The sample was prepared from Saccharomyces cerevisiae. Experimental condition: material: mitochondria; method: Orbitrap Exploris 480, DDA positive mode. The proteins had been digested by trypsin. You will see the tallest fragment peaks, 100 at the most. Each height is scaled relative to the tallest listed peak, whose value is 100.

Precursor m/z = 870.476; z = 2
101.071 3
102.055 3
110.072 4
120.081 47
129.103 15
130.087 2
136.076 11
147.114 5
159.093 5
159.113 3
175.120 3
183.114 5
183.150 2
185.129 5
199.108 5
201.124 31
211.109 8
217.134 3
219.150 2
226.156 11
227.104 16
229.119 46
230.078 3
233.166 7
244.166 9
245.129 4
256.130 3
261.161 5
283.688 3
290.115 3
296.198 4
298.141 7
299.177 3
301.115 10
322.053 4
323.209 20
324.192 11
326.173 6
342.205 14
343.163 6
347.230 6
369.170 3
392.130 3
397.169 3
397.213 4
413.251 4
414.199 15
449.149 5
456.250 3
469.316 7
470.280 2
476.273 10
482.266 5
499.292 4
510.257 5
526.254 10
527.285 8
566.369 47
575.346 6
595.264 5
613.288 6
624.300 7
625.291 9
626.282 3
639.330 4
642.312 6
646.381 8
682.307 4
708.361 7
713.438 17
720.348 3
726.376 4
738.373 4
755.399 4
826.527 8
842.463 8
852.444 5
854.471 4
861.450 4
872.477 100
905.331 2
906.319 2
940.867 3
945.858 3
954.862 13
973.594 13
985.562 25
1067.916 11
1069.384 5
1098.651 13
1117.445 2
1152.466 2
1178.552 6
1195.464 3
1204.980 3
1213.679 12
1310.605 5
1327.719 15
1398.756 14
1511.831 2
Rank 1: EVIANDLLPEAVESIK
Confidence: firm
Modifications: none | From protein: tRNA (guanine(26)-N(2))-dimethyltransferase, mitochondrial (TRM1, P15565) | Order taken from the database: E1-V2, P9-E10, S14-I15
Marked peaks:
a1	102.055
y1-H2O	129.103
y1-NH3	130.087
y1	147.114
internal IA	185.129
internal PE-CO	199.108
a2	201.124
b2-H2O	211.109
internal PE	227.104
b2	229.119
internal ND	230.078
internal PEA	298.141
internal AND	301.115
b3-H2O	324.192
b3	342.205
internal NDL	343.163
y3	347.230
internal PEAV	397.213
internal IAND	414.199
internal NDLL	456.250
y4	476.273
a5	499.292
b5-NH3	510.257
internal PEAVE	526.254
b5	527.285
y5	575.346
internal PEAVES	613.288
b6-H2O	624.300
b6-NH3	625.291
b6	642.312
y6	646.381
b7-NH3	738.373
b7	755.399
y8-H2O	854.471
y8	872.477
y9	985.562
y10	1098.651
y11	1213.679
y12	1327.719
y13	1398.756
y14	1511.831